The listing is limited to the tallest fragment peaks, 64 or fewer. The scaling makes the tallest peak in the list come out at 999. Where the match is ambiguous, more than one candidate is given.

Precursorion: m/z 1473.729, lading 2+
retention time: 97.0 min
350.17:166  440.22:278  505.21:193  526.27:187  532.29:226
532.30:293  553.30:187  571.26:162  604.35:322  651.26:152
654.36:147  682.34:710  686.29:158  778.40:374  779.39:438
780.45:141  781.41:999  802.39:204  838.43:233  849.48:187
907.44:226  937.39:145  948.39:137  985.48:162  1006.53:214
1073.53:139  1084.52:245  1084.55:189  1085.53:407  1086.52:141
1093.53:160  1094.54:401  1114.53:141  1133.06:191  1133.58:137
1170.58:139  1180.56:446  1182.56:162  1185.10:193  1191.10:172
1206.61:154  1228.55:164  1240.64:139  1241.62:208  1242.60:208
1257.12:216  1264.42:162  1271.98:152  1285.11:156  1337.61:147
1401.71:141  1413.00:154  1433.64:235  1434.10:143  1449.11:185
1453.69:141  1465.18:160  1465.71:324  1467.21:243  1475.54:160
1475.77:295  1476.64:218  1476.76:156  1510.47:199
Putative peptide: no confident match
Neutral mass: 2945.443 Da

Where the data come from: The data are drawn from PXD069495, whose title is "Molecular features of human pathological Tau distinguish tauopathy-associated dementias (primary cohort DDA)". The sample is from Homo sapiens. Sample details: material: cerebral cortex; clinical group: chronic traumatic encephalopathy; extract: sarkosyl-insoluble fraction. Proteins were digested with trypsin. Instrument | timsTOF Pro.